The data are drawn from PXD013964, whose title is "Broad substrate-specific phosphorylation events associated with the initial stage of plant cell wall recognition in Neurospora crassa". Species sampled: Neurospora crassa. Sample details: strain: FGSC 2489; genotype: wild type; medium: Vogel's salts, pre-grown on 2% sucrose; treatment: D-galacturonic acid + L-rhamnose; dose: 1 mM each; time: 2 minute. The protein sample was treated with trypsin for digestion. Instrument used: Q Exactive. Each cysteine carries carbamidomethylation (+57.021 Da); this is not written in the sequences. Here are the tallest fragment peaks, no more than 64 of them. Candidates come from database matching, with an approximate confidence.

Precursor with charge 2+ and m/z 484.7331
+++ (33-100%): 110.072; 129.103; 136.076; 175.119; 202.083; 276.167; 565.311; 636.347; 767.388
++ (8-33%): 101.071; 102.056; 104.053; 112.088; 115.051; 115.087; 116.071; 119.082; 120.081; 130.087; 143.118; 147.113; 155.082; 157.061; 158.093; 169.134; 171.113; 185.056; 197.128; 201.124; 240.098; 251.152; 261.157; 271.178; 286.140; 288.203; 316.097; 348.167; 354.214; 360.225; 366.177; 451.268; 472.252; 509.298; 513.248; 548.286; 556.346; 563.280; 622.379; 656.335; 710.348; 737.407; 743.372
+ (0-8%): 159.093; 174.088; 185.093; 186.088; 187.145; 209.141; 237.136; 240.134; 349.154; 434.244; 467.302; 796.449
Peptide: SNMANYLR (firm)
Mods: none | Molecular formula: C40H65N13O13S | Share of listed intensity explained: 42% | Bonds covered: 6 of 7 | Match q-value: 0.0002 | From protein: General negative regulator of transcription subunit 1 (NCU04766, Q7S687) | Order not fixed by the main ion series: S1-N2
Ion assignments: 104.05 is imm(M), 112.09 is imm(R-NH3), 136.08 is imm(Y), 158.09 is y1-NH3+, 174.09 is a2+, 175.12 is y1+, 185.06 is b2-NH3+, 186.09 is internal-AN, 202.08 is b2+, 271.18 is y2-NH3+, 288.20 is y2+, 316.10 is b3-NH3+, 349.15 is internal-ANY, 434.24 is y3-NH3+, 451.27 is y3+, 548.29 is y4-NH3+, 565.31 is y4+, 636.35 is y5+, 767.39 is y6+